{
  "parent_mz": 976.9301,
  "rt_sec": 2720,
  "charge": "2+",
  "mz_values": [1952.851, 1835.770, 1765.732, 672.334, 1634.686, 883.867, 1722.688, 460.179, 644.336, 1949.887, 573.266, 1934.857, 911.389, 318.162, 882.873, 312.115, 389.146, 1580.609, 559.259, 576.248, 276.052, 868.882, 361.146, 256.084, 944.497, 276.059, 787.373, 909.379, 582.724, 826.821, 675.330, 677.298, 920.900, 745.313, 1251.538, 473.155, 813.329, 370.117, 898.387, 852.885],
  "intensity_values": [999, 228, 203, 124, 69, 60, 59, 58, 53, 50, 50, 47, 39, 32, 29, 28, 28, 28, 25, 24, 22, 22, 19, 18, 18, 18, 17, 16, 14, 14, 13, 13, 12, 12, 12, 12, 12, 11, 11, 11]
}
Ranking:
1) IAC[Carbamidomethyl]DLVDEGM[Oxidation]RTEEEAV: 99%
Mods: carbamidomethylation on C3 and oxidation on M10
Monoisotopic mass: 1951.8503 Da
Observed mass: 1951.846 Da
Cleavage: one end was not made by the enzyme
Stretches of unproven order: I1-D4, E8-R11
Annotated peaks:
| m/z | ion |
|---|---|
| 318.162 | y3 |
| 389.146 | int C[Carbamidomethyl]DL |
| 460.179 | b4 |
| 573.266 | b5 |
| 576.248 | y5 |
| 672.334 | b6 |
| 677.298 | y6 |
| 745.313 | b13-NH3²⁺ |
| 787.373 | b7 |
| 882.873 | b15²⁺ |
| 898.387 | b8-H2O |
| 909.379 | b16-H2O²⁺ |
| 911.389 | y16-H2O²⁺ |
| 1835.770 | b16 |
| 1952.851 | precursor |

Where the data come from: Protease: trypsin.